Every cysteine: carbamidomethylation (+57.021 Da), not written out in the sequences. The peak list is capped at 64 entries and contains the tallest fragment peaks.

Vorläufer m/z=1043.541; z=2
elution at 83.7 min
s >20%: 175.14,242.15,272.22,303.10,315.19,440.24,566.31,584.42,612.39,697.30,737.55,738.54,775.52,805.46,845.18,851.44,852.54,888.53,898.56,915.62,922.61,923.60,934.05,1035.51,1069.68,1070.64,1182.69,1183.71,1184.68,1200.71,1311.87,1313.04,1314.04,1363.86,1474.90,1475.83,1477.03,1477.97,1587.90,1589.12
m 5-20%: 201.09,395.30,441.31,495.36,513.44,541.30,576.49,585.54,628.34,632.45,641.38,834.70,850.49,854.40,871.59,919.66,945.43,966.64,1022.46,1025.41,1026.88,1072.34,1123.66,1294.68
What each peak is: y1 = 175.14, y2 = 303.10, y3 = 440.24, y6 = 737.55, y7 = 851.44, y8 = 922.61, y9 = 1069.68, y10 = 1182.69, y11 = 1311.87, y12 = 1474.90, y13 = 1587.90, b3 = 242.15, b6 = 612.39, b7 = 775.52, y11-NH3 = 1294.68, a6 = 584.42, y6+i = 738.54, y8+i = 923.60, y9+i = 1070.64, y10+i = 1183.71, y11+i = 1313.04, y12+i = 1475.83
Leading candidate: VAAEQLYELFANPSLHQR - 99%
Modifications: none
Formula: C94H144N26O28
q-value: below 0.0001
Protein: Signal recognition particle receptor subunit beta (TGME49_264440, S8GH99)

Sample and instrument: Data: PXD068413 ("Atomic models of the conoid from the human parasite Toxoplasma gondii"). The origin of the sample is Toxoplasma gondii. Protein digestion was performed with trypsin. The spectra were recorded on Orbitrap Eclipse. Expect fragment mass errors of up to 0.5 m/z.